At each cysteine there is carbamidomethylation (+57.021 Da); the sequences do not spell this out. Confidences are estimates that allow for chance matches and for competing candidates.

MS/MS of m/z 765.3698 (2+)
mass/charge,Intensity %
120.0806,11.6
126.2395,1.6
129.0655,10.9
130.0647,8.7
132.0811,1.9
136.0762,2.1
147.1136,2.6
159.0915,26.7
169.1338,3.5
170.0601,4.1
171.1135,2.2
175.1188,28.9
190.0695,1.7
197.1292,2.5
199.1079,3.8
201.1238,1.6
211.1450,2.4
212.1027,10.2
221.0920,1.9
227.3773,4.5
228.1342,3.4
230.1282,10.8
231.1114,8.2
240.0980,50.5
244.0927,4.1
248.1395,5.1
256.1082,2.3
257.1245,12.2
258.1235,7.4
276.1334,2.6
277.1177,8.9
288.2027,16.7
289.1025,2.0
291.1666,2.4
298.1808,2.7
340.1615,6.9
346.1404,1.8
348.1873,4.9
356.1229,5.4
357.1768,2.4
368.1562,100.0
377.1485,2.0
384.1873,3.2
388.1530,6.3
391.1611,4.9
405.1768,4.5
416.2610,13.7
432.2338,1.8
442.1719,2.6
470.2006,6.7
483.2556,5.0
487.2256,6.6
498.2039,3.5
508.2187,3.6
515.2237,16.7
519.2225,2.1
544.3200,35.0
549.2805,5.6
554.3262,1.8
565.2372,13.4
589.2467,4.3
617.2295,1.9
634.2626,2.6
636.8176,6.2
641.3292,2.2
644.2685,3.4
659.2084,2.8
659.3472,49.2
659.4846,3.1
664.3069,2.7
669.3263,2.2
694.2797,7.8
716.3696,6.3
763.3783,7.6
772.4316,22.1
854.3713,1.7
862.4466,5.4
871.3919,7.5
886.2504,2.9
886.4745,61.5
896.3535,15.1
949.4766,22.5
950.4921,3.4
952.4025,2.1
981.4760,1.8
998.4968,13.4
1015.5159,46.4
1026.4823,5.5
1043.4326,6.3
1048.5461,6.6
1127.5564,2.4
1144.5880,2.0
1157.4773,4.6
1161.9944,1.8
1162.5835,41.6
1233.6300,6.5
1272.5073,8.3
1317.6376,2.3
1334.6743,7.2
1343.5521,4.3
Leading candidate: (-17.03)-QQQFENLDQQLR [confident, 99%]
PTMs: cyclisation to pyroglutamate on the N-terminus
Mass error: -1.3 ppm
Matched intensity: 63%
Organism: Homo sapiens
Observed mass: 1528.725 Da
Fragment assignments:
175.12 y1+
288.20 y2+
416.26 y3+
544.32 y4+
659.35 y5+
772.43 y6+
886.47 y7+
1015.52 y8+
1162.58 y9+
240.10 b2+
368.16 b3+
515.22 b4+
644.27 b5+
871.39 b7+
998.50 y8-NH3+
636.82 y10-H2O++
854.37 b7-NH3+
212.10 a2+
340.16 a3+
228.13 int(NL)
244.09 int(EN)
248.14 int(QF-CO)
257.12 int(QQ)
276.13 int(QF)
277.12 int(FE)
357.18 int(ENL)
391.16 int(FEN)
405.18 int(QFE)
519.22 int(QFEN)
120.08 imm(F)
Looks chimeric with: WADNFMAEGCGGSK/2 at m/z 765.31, with y1+ 147.11, b2+ 258.12, y3+ 291.17, y4+ 348.19, y5+ 508.22, y6+ 565.24, b5+ 634.26, y7+ 694.28, y9+ 896.35, y10+ 1043.43, y11+ 1157.48

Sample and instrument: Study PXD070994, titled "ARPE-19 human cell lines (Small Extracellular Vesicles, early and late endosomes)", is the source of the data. The biological source of the sample is Homo sapiens. Sample conditions: strain: ARPE-19; material: late endosomes; genotype: wild type. The protein sample was treated with trypsin for digestion. Instrument: Q Exactive HF.